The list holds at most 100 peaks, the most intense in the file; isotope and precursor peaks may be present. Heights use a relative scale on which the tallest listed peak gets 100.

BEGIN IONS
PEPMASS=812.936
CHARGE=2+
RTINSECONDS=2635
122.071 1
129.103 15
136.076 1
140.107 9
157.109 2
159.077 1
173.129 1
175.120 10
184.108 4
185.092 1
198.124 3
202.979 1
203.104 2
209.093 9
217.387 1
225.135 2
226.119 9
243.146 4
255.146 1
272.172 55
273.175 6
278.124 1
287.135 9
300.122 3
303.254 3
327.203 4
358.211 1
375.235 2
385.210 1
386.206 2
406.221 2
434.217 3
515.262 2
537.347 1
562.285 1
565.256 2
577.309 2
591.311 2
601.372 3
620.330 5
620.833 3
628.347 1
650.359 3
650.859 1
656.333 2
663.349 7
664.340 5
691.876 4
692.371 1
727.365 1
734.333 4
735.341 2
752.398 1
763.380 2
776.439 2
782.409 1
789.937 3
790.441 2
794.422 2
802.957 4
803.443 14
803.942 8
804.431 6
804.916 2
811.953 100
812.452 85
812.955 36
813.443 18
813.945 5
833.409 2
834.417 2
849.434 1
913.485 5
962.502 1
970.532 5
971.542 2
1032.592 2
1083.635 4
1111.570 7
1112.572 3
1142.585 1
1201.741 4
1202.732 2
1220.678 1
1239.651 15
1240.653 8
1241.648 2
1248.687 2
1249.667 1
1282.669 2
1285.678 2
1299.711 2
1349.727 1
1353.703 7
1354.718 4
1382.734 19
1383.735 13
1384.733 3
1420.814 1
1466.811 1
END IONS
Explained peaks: 175.120: y1; 272.172: y2; 515.262: y4; 628.347: y5; 970.532: y8; 1083.635: y9; 1285.678: y11; 1382.734: y12; 691.876: y12^2; 243.146: b2; 1353.703: b12; 157.109: y1-H2O; 255.146: y2-NH3; 591.311: y10-NH3^2; 225.135: b2-H2O; 226.119: b2-NH3; 1220.678: b11-H2O; 804.431: parent-NH3^2; 300.122: internal-PSD; 273.175: y2 13C; 692.371: y12^2 13C; 971.542: y8 13C; 1354.718: b12 13C; 1383.735: y12 13C; 1384.733: y12 13C2
Peptide candidates:
  NKPSDLGTK[Propionyl]LQDPR: 85%
  none of these: 15%
Modified residues: propionylation on K9
Monoisotopic mass: 1623.8580 Da
Matched intensity: 26%
Cleavages seen: 8 of 13
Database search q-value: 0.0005
Protein: Stress-induced-phosphoprotein 1 (STIP1, P31948)
Residues: 161-174
Species: Homo sapiens

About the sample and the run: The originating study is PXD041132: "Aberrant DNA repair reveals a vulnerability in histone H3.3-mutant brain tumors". Organism(s): Homo sapiens. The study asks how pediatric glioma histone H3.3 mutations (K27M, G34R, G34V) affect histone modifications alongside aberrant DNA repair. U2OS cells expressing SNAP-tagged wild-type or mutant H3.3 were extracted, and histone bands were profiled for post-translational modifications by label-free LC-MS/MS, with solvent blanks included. Experimental condition: strain: U2OS; material: cells (histone gel bands from total extract). The digest was prepared with trypsin. The fragmentation method was HCD, and the measurements were made on Q Exactive HF.